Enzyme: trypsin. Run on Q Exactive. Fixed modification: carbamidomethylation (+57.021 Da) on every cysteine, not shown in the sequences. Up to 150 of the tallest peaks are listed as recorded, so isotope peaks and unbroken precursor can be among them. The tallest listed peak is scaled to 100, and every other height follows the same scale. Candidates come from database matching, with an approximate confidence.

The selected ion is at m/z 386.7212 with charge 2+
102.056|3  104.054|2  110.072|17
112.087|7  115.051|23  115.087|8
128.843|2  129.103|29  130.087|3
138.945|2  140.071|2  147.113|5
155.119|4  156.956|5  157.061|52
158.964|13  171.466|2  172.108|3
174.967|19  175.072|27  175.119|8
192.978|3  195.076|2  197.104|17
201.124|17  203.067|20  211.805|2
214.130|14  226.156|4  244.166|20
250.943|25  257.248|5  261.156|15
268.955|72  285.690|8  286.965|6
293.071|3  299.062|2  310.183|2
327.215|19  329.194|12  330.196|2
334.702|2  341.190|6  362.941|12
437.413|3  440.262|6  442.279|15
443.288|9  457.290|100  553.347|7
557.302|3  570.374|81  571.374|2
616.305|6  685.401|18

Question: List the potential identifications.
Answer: SDLGRPK - 0.99

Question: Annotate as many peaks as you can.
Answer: y4 at 457.290, y5 at 570.374, y1-H2O at 129.103, a2 at 175.072, b2 at 203.067, y2 at 244.166, internal LGR at 327.215, y6 at 685.401, y5^2+ at 285.690, y5-NH3 at 553.347, imm. R-NH3 at 112.087, y4-NH3 at 440.262, y1 at 147.113, y2-H2O at 226.156, y1-NH3 at 130.087, y5 M+1 at 571.374

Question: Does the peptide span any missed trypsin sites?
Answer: There are none.